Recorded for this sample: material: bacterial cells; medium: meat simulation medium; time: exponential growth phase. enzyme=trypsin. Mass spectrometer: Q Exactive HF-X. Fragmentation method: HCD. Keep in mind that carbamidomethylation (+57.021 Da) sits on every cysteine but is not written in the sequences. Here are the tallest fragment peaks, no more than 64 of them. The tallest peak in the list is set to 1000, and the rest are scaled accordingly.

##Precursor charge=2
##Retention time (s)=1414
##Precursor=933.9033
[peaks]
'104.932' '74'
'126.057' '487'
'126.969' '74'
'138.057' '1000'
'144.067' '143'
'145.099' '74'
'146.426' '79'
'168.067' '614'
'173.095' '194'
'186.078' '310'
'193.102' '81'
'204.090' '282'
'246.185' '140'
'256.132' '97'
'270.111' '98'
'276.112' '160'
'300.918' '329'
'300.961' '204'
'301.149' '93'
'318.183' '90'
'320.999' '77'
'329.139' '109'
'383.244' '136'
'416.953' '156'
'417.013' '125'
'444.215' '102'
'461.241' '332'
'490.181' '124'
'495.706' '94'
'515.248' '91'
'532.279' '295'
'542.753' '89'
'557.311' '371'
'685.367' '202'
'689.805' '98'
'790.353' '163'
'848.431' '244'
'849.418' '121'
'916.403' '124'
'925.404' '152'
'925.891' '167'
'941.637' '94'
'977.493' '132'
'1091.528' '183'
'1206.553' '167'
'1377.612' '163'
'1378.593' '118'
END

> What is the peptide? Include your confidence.
ATDSDGNDNEYQSSHVK
Estimated confidence: very strong
Other contenders: none in contention

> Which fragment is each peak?
y(2) 246.185
y(3) 383.244
y(5) 557.311
y(6) 685.367
y(7) 848.431
y(8) 977.493
y(9) 1091.528
y(10) 1206.553
y(12) 1377.612
y(14)++ 790.353
b(2) 173.095
b(5) 490.181
b(3)-H2O 270.111
a(2) 145.099
p-NH3++ 925.404

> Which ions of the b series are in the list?
b2 and b5.

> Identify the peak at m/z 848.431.
At m/z 848.431 the ion is y(7), which denotes the last 7 residues (YQSSHVK), charge 1+.

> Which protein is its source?
YopX protein domain-containing protein (RAK27_17645, A0AAW9KEC1, Carnobacterium maltaromaticum), residues 119 to 135.